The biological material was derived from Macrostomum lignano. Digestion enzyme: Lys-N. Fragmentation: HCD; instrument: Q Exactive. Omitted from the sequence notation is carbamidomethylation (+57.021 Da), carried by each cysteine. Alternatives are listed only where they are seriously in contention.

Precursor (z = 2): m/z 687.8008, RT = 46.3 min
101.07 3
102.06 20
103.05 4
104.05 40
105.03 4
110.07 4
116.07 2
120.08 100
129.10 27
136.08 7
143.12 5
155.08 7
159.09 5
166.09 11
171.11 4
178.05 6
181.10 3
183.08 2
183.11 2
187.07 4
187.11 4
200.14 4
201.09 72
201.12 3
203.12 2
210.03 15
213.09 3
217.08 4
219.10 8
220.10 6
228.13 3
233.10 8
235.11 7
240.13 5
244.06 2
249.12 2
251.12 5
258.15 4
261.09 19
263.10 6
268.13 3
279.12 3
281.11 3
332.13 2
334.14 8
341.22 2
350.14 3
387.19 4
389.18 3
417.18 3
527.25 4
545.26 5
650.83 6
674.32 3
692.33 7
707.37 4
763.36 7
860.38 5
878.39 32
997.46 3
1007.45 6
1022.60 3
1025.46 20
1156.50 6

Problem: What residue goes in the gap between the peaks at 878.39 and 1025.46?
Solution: It works out to 147.07, which fits phenylalanine (F) (residue mass 147.07).

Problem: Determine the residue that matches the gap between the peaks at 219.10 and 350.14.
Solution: They sit 131.04 apart, and that matches methionine (M) (residue mass 131.04).

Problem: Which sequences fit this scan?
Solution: KEEGTFADFMEA
ID confidence: very strong

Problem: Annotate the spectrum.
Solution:
y2: 219.10
y3: 350.14
b2: 258.15
b3: 387.19
b5: 545.26
b6: 692.33
b7: 763.36
b8: 878.39
b9: 1025.46
b10: 1156.50
y2-H2O: 201.09
y3-H2O: 332.13
b2-H2O: 240.13
b5-H2O: 527.25
b6-H2O: 674.32
b8-H2O: 860.38
b9-H2O: 1007.45
a9: 997.46
int EG: 187.07
int ME-CO: 233.10
int DF-CO: 235.11
int TF: 249.12
int FM-CO: 251.12
int ME: 261.09
int DF: 263.10
int FM: 279.12
int FAD: 334.14
imm. E: 102.06
imm. M: 104.05
imm. F: 120.08

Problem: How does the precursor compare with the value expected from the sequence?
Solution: m/z (calc) = 687.7977; error = +4.4 ppm.